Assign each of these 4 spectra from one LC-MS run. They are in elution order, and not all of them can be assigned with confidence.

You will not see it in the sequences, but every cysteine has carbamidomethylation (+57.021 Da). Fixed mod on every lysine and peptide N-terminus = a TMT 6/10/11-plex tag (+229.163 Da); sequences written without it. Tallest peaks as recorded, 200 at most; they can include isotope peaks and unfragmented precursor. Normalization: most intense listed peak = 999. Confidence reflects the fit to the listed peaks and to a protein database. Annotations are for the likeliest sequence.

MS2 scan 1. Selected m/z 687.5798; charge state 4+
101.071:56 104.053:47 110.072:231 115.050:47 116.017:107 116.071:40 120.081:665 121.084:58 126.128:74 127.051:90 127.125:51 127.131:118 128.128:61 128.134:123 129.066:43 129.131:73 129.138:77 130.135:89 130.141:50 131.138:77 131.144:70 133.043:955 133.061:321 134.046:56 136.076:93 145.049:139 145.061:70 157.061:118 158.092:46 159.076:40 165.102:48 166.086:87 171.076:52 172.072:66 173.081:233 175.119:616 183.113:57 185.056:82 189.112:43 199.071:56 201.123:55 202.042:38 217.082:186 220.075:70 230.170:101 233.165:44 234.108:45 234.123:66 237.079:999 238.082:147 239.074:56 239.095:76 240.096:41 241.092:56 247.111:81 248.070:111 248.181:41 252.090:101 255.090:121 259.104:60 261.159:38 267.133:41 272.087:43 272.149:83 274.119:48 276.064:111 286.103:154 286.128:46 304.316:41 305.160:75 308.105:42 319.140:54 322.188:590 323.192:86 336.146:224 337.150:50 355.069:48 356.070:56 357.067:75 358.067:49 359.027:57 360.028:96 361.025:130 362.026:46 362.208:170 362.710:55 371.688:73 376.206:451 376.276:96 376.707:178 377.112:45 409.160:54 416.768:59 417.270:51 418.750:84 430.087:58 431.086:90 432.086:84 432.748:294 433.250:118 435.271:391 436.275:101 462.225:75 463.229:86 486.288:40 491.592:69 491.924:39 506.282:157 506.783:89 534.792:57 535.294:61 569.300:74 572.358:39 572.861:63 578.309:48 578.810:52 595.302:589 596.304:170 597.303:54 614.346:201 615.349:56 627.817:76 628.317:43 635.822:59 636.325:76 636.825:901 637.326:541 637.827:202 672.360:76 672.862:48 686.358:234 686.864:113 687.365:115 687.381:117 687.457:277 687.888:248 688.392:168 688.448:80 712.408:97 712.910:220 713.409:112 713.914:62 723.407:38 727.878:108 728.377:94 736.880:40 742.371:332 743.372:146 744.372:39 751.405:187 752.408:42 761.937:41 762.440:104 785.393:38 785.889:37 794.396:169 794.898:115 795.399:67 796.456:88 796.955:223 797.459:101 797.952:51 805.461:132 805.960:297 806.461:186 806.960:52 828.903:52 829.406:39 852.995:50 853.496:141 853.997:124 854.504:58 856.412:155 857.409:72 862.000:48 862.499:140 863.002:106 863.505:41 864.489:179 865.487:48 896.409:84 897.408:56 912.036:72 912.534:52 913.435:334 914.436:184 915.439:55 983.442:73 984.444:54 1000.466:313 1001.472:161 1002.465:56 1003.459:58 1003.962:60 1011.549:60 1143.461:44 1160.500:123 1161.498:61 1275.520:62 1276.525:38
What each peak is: 175.119 (y1+), 322.188 (y2+), 435.271 (y3+), 595.302 (y4+), 742.371 (y5+), 371.688 (y5++), 856.412 (y6+), 913.435 (y7+), 1000.466 (y8+), 1160.500 (y9+), 1275.520 (y10+), 486.288 (b2+), 614.346 (b3+), 751.405 (b4+), 376.206 (b4++), 864.489 (b5+), 432.748 (b5++), 1011.549 (b6+), 506.282 (b6++), 534.792 (b7++), 578.309 (b8++), 158.092 (y1-NH3+), 305.160 (y2-NH3+), 896.409 (y7-NH3+), 983.442 (y8-NH3+), 1143.461 (y9-NH3+), 569.300 (b8-H2O++), 723.407 (a4+), 915.439 (precursor+++), 241.092 (int. GSN-H2O), 259.104 (int. GSN), 319.140 (int. GNF), 377.112 (int. TDC), 101.071 (immonium Q), 110.072 (immonium H), 120.081 (immonium F), 133.043 (immonium C(cam)), 230.170 (tag ion), 126.128 (tag reporter), 127.125 (tag reporter), 127.131 (tag reporter), 128.128 (tag reporter), 128.134 (tag reporter), 129.131 (tag reporter), 129.138 (tag reporter), 130.135 (tag reporter), 130.141 (tag reporter), 131.138 (tag reporter), 131.144 (tag reporter), 121.084 (immonium F iso1), 134.046 (immonium C(cam) iso1), 323.192 (y2+ iso1), 376.707 (b4++ iso1), 433.250 (b5++ iso1), 436.275 (y3+ iso1), 506.783 (b6++ iso1), 535.294 (b7++ iso1), 578.810 (b8++ iso1), 596.304 (y4+ iso1), 597.303 (y4+ iso2), 615.349 (b3+ iso1), 743.372 (y5+ iso1), 744.372 (y5+ iso2), 752.408 (b4+ iso1), 857.409 (y6+ iso1), 865.487 (b5+ iso1), 897.408 (y7-NH3+ iso1), 914.436 (y7+ iso1), 984.444 (y8-NH3+ iso1), 1001.472 (y8+ iso1), 1161.498 (y9+ iso1), 1276.525 (y10+ iso1)
Sequence: QQQHLFGSNVTDCSGNFCLFR picked at isotope +3 (strong, 85%); or QQQHLFGSN(+0.98)VTDCSGNFCLFR picked at isotope +2 (very weak, 10%)
Deamidation and a 13C precursor both add about 1 Da.

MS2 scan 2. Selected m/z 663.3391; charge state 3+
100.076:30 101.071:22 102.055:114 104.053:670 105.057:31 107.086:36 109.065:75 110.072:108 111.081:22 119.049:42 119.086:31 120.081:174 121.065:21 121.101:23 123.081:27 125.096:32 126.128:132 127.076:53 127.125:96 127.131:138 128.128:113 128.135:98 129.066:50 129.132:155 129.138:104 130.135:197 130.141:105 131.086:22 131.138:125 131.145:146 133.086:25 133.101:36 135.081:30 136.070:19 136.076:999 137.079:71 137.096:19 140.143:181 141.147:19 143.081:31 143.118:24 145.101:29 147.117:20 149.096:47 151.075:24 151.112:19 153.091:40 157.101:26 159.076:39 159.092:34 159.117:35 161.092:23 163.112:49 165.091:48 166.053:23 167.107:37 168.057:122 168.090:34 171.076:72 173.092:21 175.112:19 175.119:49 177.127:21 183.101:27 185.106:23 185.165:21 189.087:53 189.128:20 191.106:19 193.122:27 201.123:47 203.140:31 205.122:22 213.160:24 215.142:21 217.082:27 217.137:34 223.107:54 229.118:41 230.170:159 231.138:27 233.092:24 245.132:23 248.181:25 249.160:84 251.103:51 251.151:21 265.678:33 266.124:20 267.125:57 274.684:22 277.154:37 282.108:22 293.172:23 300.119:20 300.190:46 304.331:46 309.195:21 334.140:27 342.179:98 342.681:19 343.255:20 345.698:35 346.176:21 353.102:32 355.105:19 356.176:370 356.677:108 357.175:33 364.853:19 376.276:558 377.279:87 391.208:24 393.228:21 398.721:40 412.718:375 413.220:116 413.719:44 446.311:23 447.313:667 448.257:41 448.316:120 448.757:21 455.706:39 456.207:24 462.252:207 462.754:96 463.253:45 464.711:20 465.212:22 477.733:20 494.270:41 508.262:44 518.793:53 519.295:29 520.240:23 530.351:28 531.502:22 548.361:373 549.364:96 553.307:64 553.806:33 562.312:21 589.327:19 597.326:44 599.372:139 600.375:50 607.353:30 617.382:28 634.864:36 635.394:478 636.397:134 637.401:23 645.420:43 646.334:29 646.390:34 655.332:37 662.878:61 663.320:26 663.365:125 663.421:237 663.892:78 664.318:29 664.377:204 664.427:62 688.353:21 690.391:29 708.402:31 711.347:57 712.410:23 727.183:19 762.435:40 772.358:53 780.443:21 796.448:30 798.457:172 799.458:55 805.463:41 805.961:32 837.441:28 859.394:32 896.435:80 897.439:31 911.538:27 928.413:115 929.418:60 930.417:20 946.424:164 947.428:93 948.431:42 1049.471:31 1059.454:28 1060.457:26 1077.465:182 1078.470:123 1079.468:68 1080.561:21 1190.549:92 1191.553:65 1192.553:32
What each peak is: 376.276 (y1+), 447.313 (y2+), 548.361 (y3+), 274.684 (y3++), 635.394 (y4+), 798.457 (y5+), 911.538 (y6+), 508.262 (b2+), 655.332 (b3+), 530.351 (y3-H2O+), 265.678 (y3-H2O++), 617.382 (y4-H2O+), 309.195 (y4-H2O++), 780.443 (y5-H2O+), 161.092 (int. ST-CO), 171.076 (int. ST-H2O), 173.092 (int. TA), 189.087 (int. ST), 217.137 (int. ML-CO), 223.107 (int. YS-CO), 233.092 (int. YS-H2O), 245.132 (int. ML), 249.160 (int. LY-CO), 251.103 (int. YS), 277.154 (int. LY), 104.053 (immonium M), 120.081 (immonium F), 136.076 (immonium Y), 230.170 (tag ion), 126.128 (tag reporter), 127.125 (tag reporter), 127.131 (tag reporter), 128.128 (tag reporter), 128.135 (tag reporter), 129.132 (tag reporter), 129.138 (tag reporter), 130.135 (tag reporter), 130.141 (tag reporter), 131.138 (tag reporter), 131.145 (tag reporter), 105.057 (immonium M iso1), 137.079 (immonium Y iso1), 377.279 (y1+ iso1), 448.316 (y2+ iso1), 549.364 (y3+ iso1), 636.397 (y4+ iso1), 637.401 (y4+ iso2), 799.458 (y5+ iso1)
Sequence: YDFN(+0.98)SSMLYSTAK picked at isotope +2 (moderate, 80%); or YDFNSSMLYSTAK picked at isotope +3 (very weak, 5%)
Deamidation and a 13C precursor both add about 1 Da.

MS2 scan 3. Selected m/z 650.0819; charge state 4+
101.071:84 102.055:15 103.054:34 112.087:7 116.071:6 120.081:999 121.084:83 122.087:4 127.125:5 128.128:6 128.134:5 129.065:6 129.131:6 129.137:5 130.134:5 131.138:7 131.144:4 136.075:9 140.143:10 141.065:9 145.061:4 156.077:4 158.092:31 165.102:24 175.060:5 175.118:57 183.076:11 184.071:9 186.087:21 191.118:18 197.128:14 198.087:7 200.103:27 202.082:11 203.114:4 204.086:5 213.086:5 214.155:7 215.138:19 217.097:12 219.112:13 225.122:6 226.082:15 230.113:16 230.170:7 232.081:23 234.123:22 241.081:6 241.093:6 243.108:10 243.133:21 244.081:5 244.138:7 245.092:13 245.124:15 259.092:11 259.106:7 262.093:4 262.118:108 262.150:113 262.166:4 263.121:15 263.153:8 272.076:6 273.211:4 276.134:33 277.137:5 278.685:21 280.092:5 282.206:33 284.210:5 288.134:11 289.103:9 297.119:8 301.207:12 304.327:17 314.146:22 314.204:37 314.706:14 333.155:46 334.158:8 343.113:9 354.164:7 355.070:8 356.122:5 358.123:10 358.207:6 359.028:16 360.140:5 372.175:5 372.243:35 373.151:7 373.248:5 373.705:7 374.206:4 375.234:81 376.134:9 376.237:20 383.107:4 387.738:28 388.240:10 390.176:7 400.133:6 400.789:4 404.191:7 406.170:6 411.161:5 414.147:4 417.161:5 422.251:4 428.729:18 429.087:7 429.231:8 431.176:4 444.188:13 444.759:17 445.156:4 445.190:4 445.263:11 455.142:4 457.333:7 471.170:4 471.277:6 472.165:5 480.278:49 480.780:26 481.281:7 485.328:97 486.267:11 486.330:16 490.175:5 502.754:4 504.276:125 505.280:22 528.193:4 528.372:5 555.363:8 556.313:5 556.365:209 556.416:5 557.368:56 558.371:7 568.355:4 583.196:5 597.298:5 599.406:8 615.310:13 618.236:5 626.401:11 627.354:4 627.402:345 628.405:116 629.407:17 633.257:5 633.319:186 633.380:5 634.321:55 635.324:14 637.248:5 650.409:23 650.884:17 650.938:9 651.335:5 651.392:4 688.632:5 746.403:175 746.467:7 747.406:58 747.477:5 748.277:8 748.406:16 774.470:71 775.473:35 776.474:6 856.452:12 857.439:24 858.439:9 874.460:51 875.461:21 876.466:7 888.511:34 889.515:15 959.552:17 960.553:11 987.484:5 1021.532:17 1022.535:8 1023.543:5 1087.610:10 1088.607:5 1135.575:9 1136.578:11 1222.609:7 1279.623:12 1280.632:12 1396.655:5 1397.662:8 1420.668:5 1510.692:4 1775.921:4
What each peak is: 175.118 (y1+), 262.150 (y2+), 375.234 (y3+), 504.276 (y4+), 633.319 (y5+), 746.403 (y6+), 373.705 (y6++), 874.460 (y7+), 1021.532 (y8+), 1135.575 (y9+), 1222.609 (y10+), 1279.623 (y11+), 301.207 (b1+), 372.243 (b2+), 485.328 (b3+), 556.365 (b4+), 627.402 (b5+), 774.470 (b6+), 888.511 (b7+), 959.552 (b8+), 1087.610 (b9+), 158.092 (y1-NH3+), 244.138 (y2-H2O+), 245.124 (y2-NH3+), 358.207 (y3-NH3+), 486.267 (y4-H2O+), 615.310 (y5-H2O+), 856.452 (y7-H2O+), 857.439 (y7-NH3+), 428.729 (y7-H2O++), 502.754 (y8-NH3++), 273.211 (a1+), 457.333 (a3+), 528.372 (a4+), 599.406 (a5+), 145.061 (int. GS), 184.071 (int. SN-H2O), 186.087 (int. NA), 191.118 (int. AF-CO), 200.103 (int. AQ), 202.082 (int. SN), 215.138 (int. LE-CO), 219.112 (int. AF), 225.122 (int. LE-H2O), 234.123 (int. FN-CO), 241.081 (int. EE-H2O), 243.108 (int. QN), 243.133 (int. LE), 259.092 (int. EE), 262.118 (int. FN), 276.134 (int. FQ), 314.146 (int. NAQ), 333.155 (int. AFN), 354.164 (int. LEE-H2O), 372.175 (int. LEE), 390.176 (int. NFQ), 404.191 (int. AAFN), 406.170 (int. GSNF), 101.071 (immonium Q), 102.055 (immonium E), 112.087 (immonium R-NH3), 120.081 (immonium F), 230.170 (tag ion), 127.125 (tag reporter), 128.128 (tag reporter), 128.134 (tag reporter), 129.131 (tag reporter), 129.137 (tag reporter), 130.134 (tag reporter), 131.138 (tag reporter), 131.144 (tag reporter), 121.084 (immonium F iso1), 122.087 (immonium F iso2), 263.121 (int. FN iso1), 263.153 (y2+ iso1), 277.137 (int. FQ iso1), 334.158 (int. AFN iso1), 373.248 (b2+ iso1), 374.206 (y6++ iso1), 376.237 (y3+ iso1), 429.231 (y7-H2O++ iso1), 486.330 (b3+ iso1), 505.280 (y4+ iso1), 557.368 (b4+ iso1), 558.371 (b4+ iso2), 628.405 (b5+ iso1), 629.407 (b5+ iso2), 634.321 (y5+ iso1), 635.324 (y5+ iso2), 747.406 (y6+ iso1), 748.406 (y6+ iso2), 775.473 (b6+ iso1), 776.474 (b6+ iso2), 858.439 (y7-NH3+ iso1), 875.461 (y7+ iso1), 876.466 (y7+ iso2), 889.515 (b7+ iso1), 960.553 (b8+ iso1), 1022.535 (y8+ iso1), 1023.543 (y8+ iso2), 1088.607 (b9+ iso1), 1136.578 (y9+ iso1), 1280.632 (y11+ iso1)
Sequence: AALAAFNAQNN(+0.98)GSNFQLEEISR picked at isotope +2 (moderate, 75%); or AALAAFNAQN(+0.98)NGSNFQLEEISR picked at isotope +2 (very weak, 10%); or anything else (very weak, 15%)

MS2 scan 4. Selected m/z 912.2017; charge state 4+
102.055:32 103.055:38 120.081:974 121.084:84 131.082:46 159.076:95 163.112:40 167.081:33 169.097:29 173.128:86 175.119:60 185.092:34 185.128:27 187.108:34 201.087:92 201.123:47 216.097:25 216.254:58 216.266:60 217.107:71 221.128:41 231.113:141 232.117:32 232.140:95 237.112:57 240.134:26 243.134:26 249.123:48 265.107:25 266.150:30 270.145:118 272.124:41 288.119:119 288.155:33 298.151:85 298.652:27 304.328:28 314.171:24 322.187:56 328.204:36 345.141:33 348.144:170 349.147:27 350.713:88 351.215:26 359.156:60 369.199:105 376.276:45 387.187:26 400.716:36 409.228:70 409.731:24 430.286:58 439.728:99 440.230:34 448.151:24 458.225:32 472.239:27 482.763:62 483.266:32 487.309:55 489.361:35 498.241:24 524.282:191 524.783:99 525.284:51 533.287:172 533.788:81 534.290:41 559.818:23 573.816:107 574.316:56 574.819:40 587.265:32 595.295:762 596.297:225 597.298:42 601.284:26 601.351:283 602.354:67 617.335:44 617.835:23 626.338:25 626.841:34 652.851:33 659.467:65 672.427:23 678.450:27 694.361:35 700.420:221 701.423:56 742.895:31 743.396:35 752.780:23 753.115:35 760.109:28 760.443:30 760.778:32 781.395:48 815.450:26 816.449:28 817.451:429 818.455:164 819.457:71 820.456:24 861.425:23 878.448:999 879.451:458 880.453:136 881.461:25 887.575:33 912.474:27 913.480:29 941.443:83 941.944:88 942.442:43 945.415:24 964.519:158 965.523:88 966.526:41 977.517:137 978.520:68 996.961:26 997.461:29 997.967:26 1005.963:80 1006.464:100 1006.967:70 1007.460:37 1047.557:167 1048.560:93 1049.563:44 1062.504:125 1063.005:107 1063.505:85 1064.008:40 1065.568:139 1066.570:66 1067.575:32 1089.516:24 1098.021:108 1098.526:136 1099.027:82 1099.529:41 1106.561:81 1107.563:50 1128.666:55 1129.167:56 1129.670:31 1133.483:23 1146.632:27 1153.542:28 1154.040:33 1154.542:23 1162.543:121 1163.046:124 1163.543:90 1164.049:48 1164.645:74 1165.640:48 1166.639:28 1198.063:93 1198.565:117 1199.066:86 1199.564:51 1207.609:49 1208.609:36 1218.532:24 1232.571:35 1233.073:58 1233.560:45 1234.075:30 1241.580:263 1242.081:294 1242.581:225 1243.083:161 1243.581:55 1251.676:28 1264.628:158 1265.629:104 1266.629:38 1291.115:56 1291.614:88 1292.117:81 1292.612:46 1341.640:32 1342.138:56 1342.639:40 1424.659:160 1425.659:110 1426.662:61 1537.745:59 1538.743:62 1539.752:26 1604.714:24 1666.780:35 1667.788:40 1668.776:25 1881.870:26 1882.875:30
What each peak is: 175.119 (y1+), 232.140 (y2+), 369.199 (y3+), 498.241 (y4+), 595.295 (y5+), 298.151 (y5++), 694.361 (y6+), 781.395 (y7+), 878.448 (y8+), 439.728 (y8++), 977.517 (y9+), 1106.561 (y10+), 1207.609 (y11+), 1264.628 (y12+), 1424.659 (y13+), 1537.745 (y14+), 1666.780 (y15+), 1881.870 (y17+), 941.443 (y17++), 1005.963 (y18++), 1062.504 (y19++), 1098.021 (y20++), 1162.543 (y21++), 1198.063 (y22++), 1241.580 (y23++), 1291.115 (y24++), 1341.640 (y25++), 430.286 (b2+), 487.309 (b3+), 601.351 (b4+), 700.420 (b5+), 815.450 (b6+), 861.425 (y8-NH3+), 996.961 (y18-H2O++), 1153.542 (y21-H2O++), 1232.571 (y23-H2O++), 1233.073 (y23-NH3++), 672.427 (a5+), 131.082 (int. SA-CO), 159.076 (int. SA), 167.081 (int. PS-H2O), 169.097 (int. VS-H2O), 173.128 (int. TV-CO), 185.092 (int. PS), 185.128 (int. AL), 187.108 (int. VS), 201.087 (int. AE), 201.123 (int. TV), 216.097 (int. SQ), 221.128 (int. FT-CO), 231.113 (int. FT-H2O), 243.134 (int. LE), 249.123 (int. FT), 270.145 (int. TVS-H2O), 272.124 (int. AEA), 288.119 (int. SAE), 288.155 (int. TVS), 314.171 (int. EAL), 345.141 (int. ESQ), 359.156 (int. SAEA), 387.187 (int. VSAE), 448.151 (int. CGTE), 458.225 (int. LESQ), 102.055 (immonium E), 120.081 (immonium F), 121.084 (immonium F iso1), 232.117 (int. FT-H2O iso1), 298.652 (y5++ iso1), 440.230 (y8++ iso1), 596.297 (y5+ iso1), 597.298 (y5+ iso2), 602.354 (b4+ iso1), 701.423 (b5+ iso1), 816.449 (b6+ iso1), 817.451 (b6+ iso2), 818.455 (b6+ iso3), 879.451 (y8+ iso1), 880.453 (y8+ iso2), 881.461 (y8+ iso3), 941.944 (y17++ iso1), 942.442 (y17++ iso2), 978.520 (y9+ iso1), 997.461 (y18-H2O++ iso1), 997.967 (y18-H2O++ iso2), 1006.464 (y18++ iso1), 1006.967 (y18++ iso2), 1007.460 (y18++ iso3), 1063.005 (y19++ iso1), 1063.505 (y19++ iso2), 1064.008 (y19++ iso3), 1098.526 (y20++ iso1), 1099.027 (y20++ iso2), 1099.529 (y20++ iso3), 1107.563 (y10+ iso1), 1154.040 (y21-H2O++ iso1), 1154.542 (y21-H2O++ iso2), 1163.046 (y21++ iso1), 1163.543 (y21++ iso2), 1164.049 (y21++ iso3), 1198.565 (y22++ iso1), 1199.066 (y22++ iso2), 1199.564 (y22++ iso3), 1208.609 (y11+ iso1), 1242.081 (y23++ iso1), 1242.581 (y23++ iso2), 1243.083 (y23++ iso3), 1265.629 (y12+ iso1), 1266.629 (y12+ iso2), 1291.614 (y24++ iso1), 1292.117 (y24++ iso2), 1292.612 (y24++ iso3), 1342.138 (y25++ iso1), 1342.639 (y25++ iso2), 1425.659 (y13+ iso1), 1426.662 (y13+ iso2), 1538.743 (y14+ iso1), 1539.752 (y14+ iso2), 1667.788 (y15+ iso1), 1882.875 (y17+ iso1)
Sequence: SLGNVN(+0.98)FTVSAEALESQELCGTEVPSVPEHGR picked at isotope +2 (moderate, 80%); or SLGNVNFTVSAEALESQELCGTEVPSVPEHGR picked at isotope +3 (very weak, 5%)
Deamidation and a 13C precursor both add about 1 Da.

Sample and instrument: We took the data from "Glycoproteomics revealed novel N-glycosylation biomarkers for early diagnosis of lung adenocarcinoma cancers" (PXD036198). The sample under study is from Homo sapiens. Sample conditions: material: blood plasma; extract: HILIC-enriched N-glycopeptides, deglycosylated with PNGase F; mixed groups: stage I lung adenocarcinoma and healthy controls. Digestion enzyme: trypsin. Tandem mass spectra were obtained on Q Exactive HF by means of HCD fragmentation.